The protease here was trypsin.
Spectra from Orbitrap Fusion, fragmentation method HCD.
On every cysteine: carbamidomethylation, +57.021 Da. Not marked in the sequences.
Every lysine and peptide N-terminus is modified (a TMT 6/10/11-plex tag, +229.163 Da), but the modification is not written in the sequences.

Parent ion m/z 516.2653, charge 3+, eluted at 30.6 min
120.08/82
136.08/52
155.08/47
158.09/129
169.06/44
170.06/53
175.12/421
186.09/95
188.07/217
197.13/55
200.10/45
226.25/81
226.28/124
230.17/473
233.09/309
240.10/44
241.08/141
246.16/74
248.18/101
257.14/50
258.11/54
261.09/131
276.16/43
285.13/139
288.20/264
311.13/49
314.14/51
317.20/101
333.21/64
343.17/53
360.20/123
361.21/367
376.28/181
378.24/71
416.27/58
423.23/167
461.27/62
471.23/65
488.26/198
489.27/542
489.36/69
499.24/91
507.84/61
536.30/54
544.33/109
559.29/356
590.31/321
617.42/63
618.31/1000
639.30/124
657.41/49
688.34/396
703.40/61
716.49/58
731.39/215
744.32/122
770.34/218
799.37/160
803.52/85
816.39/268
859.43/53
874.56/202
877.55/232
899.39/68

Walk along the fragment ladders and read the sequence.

The precursor ion (m/z 516.2653, charge 3+) has a neutral mass of 1545.774 Da.

y series, read from the C-terminus, starting from water plus a proton (19.018):
y1 175.12: +156.10 = R
y2 246.16: +71.04 = A
y3 360.20: +114.04 = N
y4 488.26: +128.06 = Q
y5 559.29: +71.03 = A
y6 688.34: +129.05 = E
y7 816.39: +128.05 = Q
Whole peptide (MH+) minus the last y ion: 730.39 = a gap (residues unknown)

b series, reading in from the N-terminus, initial value a proton (1.007):
b1 361.21: +360.20 = M with the terminal +229.16
b2 489.27: +128.06 = Q
b3 618.31: +129.04 = E
b4 731.39: +113.08 = L/I

The matching sequence is MQELQEAQNAR, which has a calculated mass of 1545.777 Da. These steps cannot tell L from I.

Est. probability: 99%
Assigned peaks: 175.12 y1 | 246.16 y2 | 360.20 y3 | 488.26 y4 | 559.29 y5 | 688.34 y6 | 816.39 y7 | 361.21 b1 | 489.27 b2 | 618.31 b3 | 731.39 b4 | 158.09 y1-NH3 | 343.17 y3-NH3 | 471.23 y4-NH3 | 799.37 y7-NH3 | 333.21 a1 | 461.27 a2 | 590.31 a3 | 703.40 a4 | 186.09 internal-NA | 200.10 internal-AQ | 240.10 internal-QE-H2O | 258.11 internal-QE | 314.14 internal-AQN | 230.17 cleaved tag